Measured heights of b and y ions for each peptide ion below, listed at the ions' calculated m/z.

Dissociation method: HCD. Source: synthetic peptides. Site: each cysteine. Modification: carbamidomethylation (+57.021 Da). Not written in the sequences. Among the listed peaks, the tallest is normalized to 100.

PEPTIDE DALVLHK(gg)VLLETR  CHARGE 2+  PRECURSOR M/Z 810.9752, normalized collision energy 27
175.119: 8 y1 / 187.071: 11 b2 / 276.167: 48 y2
300.155: 77 b3 / 399.224: 55 b4 / 405.209: 30 y3
512.308: 12 b5 / 518.293: 26 y4 / 555.325: 71 y8++
611.867: 69 y9++ / 631.377: 29 y5 / 649.367: 26 b6
661.401: 49 y10++ / 717.943: 26 y11++ / 730.446: 40 y6
753.462: 43 y12++ / 891.505: 24 b7 / 972.584: 69 y7
990.573: 18 b8 / 1103.657: 20 b9 / 1109.643: 100 y8
1216.741: 18 b10 / 1222.727: 74 y9 / 1321.795: 16 y10
1345.784: 25 b11 / 1446.832: 4 b12

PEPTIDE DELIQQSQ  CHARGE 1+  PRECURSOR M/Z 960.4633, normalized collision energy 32
147.076: 17 y1 / 234.108: 32 y2 / 245.077: 78 b2
358.161: 100 b3 / 362.167: 10 y3 / 471.245: 26 b4
490.226: 9 y4 / 599.304: 6 b5 / 727.362: 6 b6

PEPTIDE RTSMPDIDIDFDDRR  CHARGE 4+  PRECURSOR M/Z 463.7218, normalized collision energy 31
166.114: 13 y2++ / 175.119: 29 y1 / 223.627: 24 y3++
258.156: 6 b2 / 281.141: 2 y4++ / 287.144: 1 b5++
331.220: 29 y2 / 345.188: 69 b3 / 354.675: 49 y5++
412.188: 20 y6++ / 446.247: 4 y3 / 459.553: 29 y11+++
468.730: 74 y7++ / 476.229: 100 b4 / 526.244: 91 y8++
582.786: 70 y9++ / 640.299: 54 y10++ / 688.308: 58 b6
688.826: 41 y11++ / 708.342: 3 y5 / 916.419: 2 b8

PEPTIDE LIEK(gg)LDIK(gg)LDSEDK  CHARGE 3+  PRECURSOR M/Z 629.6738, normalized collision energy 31
147.113: 24 y1 / 227.175: 50 b2 / 262.140: 28 y2
356.224: 17 b5++ / 391.182: 6 y3 / 474.735: 22 y7++
478.214: 35 y4 / 531.277: 28 y8++ / 588.791: 8 y9++
593.241: 53 y5 / 598.356: 8 b4 / 645.333: 7 y10++
706.325: 84 y6 / 711.440: 7 b5 / 766.402: 54 y11++
826.467: 25 b6 / 830.923: 100 y12++ / 887.465: 38 y13++
939.551: 13 b7 / 948.463: 52 y7 / 1061.547: 20 y8
1176.574: 38 y9 / 1181.689: 5 b8 / 1289.658: 27 y10

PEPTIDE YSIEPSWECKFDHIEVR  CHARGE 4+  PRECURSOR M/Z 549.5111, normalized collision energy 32
175.119: 11 y1 / 251.103: 25 b2 / 274.187: 24 y2
327.190: 8 y5++ / 364.187: 1 b3 / 384.704: 2 y6++
401.869: 1 y9+++ / 403.230: 16 y3 / 458.238: 3 y7++
493.229: 3 b4 / 506.910: 6 y11+++ / 516.314: 15 y4
522.285: 6 y8++ / 535.921: 7 y12+++ / 568.272: 100 y13+++
602.301: 18 y9++ / 611.286: 2 y14+++ / 653.373: 16 y5
666.822: 15 y10++ / 759.862: 21 y11++ / 768.400: 8 y6
803.378: 29 y12++ / 851.904: 59 y13++ / 915.468: 9 y7
916.425: 10 y14++ / 1043.563: 4 y8 / 1203.594: 4 y9
1332.636: 2 y10

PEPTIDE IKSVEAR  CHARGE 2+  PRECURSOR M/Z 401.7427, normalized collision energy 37
175.119: 63 y1 / 242.186: 8 b2 / 246.156: 42 y2
345.201: 5 y6++ / 375.199: 3 y3 / 474.267: 9 y4
561.299: 100 y5 / 689.394: 20 y6

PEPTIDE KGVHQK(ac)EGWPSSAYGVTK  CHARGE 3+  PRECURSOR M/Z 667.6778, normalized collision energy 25
147.113: 1 y1 / 248.160: 3 y2 / 360.711: 3 b6++
404.250: 3 y4 / 422.251: 4 b4 / 425.233: 9 b7++
453.743: 9 b8++ / 455.237: 90 y9++ / 546.783: 100 b9++
548.277: 3 y10++ / 550.310: 1 b5 / 567.314: 3 y5
595.309: 10 b10++ / 638.351: 3 y6 / 638.825: 4 b11++
682.341: 1 b12++ / 720.415: 1 b6 / 725.383: 10 y7
790.391: 3 y14++ / 799.392: 3 b14++ / 812.415: 13 y8
827.902: 1 b15++ / 849.458: 3 b7 / 858.921: 2 y15++
877.436: 2 b16++ / 906.479: 14 b8 / 908.455: 1 y16++
909.468: 99 y9 / 936.966: 2 y17++ / 1092.558: 41 b9
1095.547: 1 y10 / 1152.568: 4 y11

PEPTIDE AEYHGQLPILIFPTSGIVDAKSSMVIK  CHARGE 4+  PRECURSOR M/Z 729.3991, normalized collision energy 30
147.113: 8 y1 / 260.197: 8 y2 / 400.190: 2 b7++
432.255: 7 y8++ / 448.717: 30 b8++ / 505.259: 18 b9++
511.617: 17 y15+++ / 539.302: 2 y10++ / 560.639: 2 y16+++
561.801: 22 b10++ / 577.338: 2 y5 / 618.343: 2 b11++
624.355: 2 y12++ / 664.370: 7 y6 / 667.871: 11 y13++
686.289: 10 b6 / 718.395: 15 y14++ / 766.921: 100 y15++
792.465: 5 y7 / 799.373: 39 b7 / 840.455: 41 y16++
863.502: 7 y8 / 896.997: 13 y17++ / 953.540: 3 y18++
978.529: 11 y9 / 1009.510: 39 b9 / 1077.597: 12 y10
1122.594: 29 b10 / 1235.678: 9 b11 / 1247.703: 2 y12
1334.735: 5 y13

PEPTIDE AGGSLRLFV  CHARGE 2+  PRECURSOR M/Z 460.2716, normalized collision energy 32
118.086: 18 y1 / 129.066: 9 b2 / 186.087: 3 b3
265.155: 30 y2 / 273.119: 1 b4 / 534.340: 5 y4
542.305: 55 b6 / 647.424: 9 y5 / 655.389: 100 b7
734.456: 6 y6 / 791.477: 18 y7 / 802.457: 23 b8
848.499: 26 y8

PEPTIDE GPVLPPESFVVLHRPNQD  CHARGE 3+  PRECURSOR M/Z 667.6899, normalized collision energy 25
155.081: 7 b2 / 254.150: 22 b3 / 367.234: 11 b4
629.300: 1 y5 / 766.359: 1 y6 / 769.392: 6 y13++
817.918: 100 y14++ / 874.460: 13 y15++ / 923.994: 3 y16++
924.483: 3 b9

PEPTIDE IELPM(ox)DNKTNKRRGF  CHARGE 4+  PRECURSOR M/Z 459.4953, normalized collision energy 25
243.134: 22 b2 / 356.218: 1 b3 / 374.216: 3 y9+++
461.570: 2 y11+++ / 493.921: 100 y12+++ / 531.616: 82 y13+++
560.820: 2 y9++ / 574.630: 40 y14+++ / 618.334: 3 y10++
691.852: 4 y11++ / 740.378: 19 y12++

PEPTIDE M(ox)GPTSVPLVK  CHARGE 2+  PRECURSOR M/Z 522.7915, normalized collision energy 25
147.113: 22 y1 / 205.064: 42 b2 / 246.181: 10 y2
302.117: 4 b3 / 359.265: 2 y3 / 403.165: 6 b4
420.763: 100 y8++ / 449.274: 3 y9++ / 456.318: 57 y4
490.197: 3 b5 / 555.386: 15 y5 / 589.265: 9 b6
642.419: 32 y6 / 743.466: 15 y7 / 799.402: 4 b8
840.519: 65 y8 / 897.540: 26 y9

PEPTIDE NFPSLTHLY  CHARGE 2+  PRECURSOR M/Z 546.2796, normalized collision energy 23
182.081: 23 y1 / 262.119: 25 b2 / 295.165: 5 y2
359.171: 1 b3 / 415.724: 47 y7++ / 432.224: 2 y3
489.258: 8 y8++ / 533.272: 4 y4 / 646.356: 1 y5
733.388: 5 y6 / 830.441: 100 y7